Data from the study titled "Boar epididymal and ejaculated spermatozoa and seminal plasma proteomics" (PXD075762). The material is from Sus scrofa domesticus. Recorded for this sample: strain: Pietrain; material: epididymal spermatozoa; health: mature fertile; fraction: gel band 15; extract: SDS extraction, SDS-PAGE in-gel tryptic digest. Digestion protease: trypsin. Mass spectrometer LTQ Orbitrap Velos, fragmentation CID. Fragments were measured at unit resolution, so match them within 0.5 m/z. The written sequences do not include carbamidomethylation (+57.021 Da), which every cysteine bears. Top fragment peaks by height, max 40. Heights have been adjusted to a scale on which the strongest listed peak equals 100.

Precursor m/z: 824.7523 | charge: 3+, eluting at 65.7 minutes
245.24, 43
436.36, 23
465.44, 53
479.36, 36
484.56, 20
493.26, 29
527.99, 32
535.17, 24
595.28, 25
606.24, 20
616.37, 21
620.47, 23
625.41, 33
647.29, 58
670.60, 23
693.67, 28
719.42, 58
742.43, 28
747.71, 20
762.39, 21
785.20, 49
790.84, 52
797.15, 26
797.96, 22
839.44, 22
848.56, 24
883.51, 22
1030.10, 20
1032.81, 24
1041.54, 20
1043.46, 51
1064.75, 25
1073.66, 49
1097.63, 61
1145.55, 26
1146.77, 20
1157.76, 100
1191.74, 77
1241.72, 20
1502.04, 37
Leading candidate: AALAELEEQAALANNANYQVSGPK
Conf.: low
Fragment ions:
- 606.24: b12++
- 790.84: b16++
- 1043.46: b20++
- 1064.75: y20-H2O++
- 1073.66: y20++
- 1097.63: b11
- 1191.74: y11